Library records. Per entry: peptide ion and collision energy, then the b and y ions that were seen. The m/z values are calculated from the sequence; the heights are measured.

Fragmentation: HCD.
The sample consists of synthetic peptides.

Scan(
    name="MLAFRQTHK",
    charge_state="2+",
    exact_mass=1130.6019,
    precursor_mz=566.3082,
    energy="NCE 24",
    productMz=[147.11,245.13,284.17,316.17,444.25,493.26,500.79,816.45,848.44,887.48,985.50],
    intensity=[6957,1947,3232,1053,1914,9550,1747,1268,4536,5424,9999],
    ann=["y1+","b2+","y2+","b3+","y7++","b8++","y8++","y6+","b7+","y7+","b8+"]
)

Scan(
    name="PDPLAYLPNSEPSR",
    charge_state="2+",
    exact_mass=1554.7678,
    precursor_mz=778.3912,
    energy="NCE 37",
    productMz=[175.12,213.09,262.15,310.14,359.20,393.69,423.22,450.23,488.25,494.26,575.28,657.32,689.32,786.37,899.46,1062.52,1133.56,1246.64,1343.70,1458.72],
    intensity=[660,3794,80,1531,2697,236,846,26,233,892,430,443,444,9999,3132,4436,4379,1024,1211,157],
    ann=["y1+","b2+","y2+","b3+","y3+","y7++","b4+","y8++","y4+","b5+","y5+","b6+","y6+","y7+","y8+","y9+","y10+","y11+","y12+","y13+"]
)

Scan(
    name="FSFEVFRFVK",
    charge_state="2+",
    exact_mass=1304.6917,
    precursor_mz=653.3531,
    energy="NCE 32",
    productMz=[147.11,235.11,536.30,579.82,696.42,795.49,924.53,1060.53,1071.60,1158.63,1159.59],
    intensity=[6254,4882,5497,5273,7314,9999,8788,2405,7021,4323,4670],
    ann=["y1+","b2+","y8++","y9++","y5+","y6+","y7+","b8+","y8+","y9+","b9+"]
)

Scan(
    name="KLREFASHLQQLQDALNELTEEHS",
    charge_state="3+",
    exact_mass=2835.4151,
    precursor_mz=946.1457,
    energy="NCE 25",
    productMz=[106.05,243.11,372.15,485.27,541.81,602.24,605.84,669.87,715.33,726.41,790.44,847.95,883.47,934.46,958.41,969.53,997.03,1061.56,1071.50,1082.61,1118.10,1142.53,1168.62,1233.14,1257.56,1297.66],
    intensity=[718,4873,2016,2541,5092,2361,7011,9999,1168,9730,6918,7021,3857,2434,3425,2297,1614,2512,2292,1512,2165,1902,1546,1721,2074,2138],
    ann=["y1+","y2+","y3+","b8++","b9++","y5+","b10++","b11++","y6+","b12++","b13++","b14++","b15++","y16++","y8+","b8+","b17++","b18++","y9+","b9+","b19++","y10+","b20++","b21++","y11+","b22++"]
)

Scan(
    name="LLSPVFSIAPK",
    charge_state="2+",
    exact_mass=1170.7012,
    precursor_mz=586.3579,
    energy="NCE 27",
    productMz=[147.11,227.18,244.17,314.21,315.20,381.23,428.29,429.76,473.27,515.32,662.39,744.43,761.46,857.51,858.51,945.54,1058.62],
    intensity=[685,6528,1355,2634,1777,146,294,5488,6171,1216,2734,143,1126,335,7187,9999,790],
    ann=["y1+","b2+","y2+","b3+","y3+","y7++","y4+","y8++","y9++","y5+","y6+","b7+","y7+","b8+","y8+","y9+","y10+"]
)